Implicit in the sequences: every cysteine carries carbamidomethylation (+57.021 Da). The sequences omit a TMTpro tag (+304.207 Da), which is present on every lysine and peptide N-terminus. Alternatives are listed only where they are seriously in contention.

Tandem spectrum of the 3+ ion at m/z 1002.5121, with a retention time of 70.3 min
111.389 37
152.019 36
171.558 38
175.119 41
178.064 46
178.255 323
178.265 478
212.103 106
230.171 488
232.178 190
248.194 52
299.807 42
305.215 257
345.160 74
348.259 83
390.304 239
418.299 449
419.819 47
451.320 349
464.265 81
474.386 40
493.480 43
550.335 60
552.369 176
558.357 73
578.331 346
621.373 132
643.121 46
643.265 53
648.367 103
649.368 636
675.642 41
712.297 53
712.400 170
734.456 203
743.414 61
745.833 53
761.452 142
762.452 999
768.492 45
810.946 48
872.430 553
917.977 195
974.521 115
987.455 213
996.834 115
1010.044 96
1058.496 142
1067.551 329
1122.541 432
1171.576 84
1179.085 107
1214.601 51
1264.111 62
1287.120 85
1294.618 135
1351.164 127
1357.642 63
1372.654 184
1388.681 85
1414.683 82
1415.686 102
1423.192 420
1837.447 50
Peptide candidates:
1. LCAIPNLRENYGELADCCTK | 0.99
Modified residues: only the fixed ones
Calculated monoisotopic mass: 3004.5066 Da
From protein: Albumin (Alb, P07724)
Residues: 98-117
Taxon: Mus musculus
Measured neutral mass: 3004.514 Da
Marked peaks:
internal PN: 212.103
whole tag: 305.215
internal CAI: 345.160
a1: 390.304
b1: 418.299
y1: 451.320
a2: 550.335
y2: 552.369
b2: 578.331
a3: 621.373
b3: 649.368
y3: 712.400
a4: 734.456
b10(2+): 743.414
b4: 762.452
y4: 872.430
b13(2+): 917.977
b14(2+): 974.521
y5: 987.455
parent-NH3(3+): 996.834
b15(2+): 1010.044
y6: 1058.496
b16(2+): 1067.551
y16(2+): 1122.541
y7: 1171.576
y17(2+): 1179.085
y18(2+): 1214.601
y19(2+): 1294.618
y9: 1357.642

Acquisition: The sample comes from Mus musculus. Sample conditions: material: heart. Digestion of the proteins employed trypsin. Instrument: Orbitrap Fusion Lumos; fragmentation: HCD.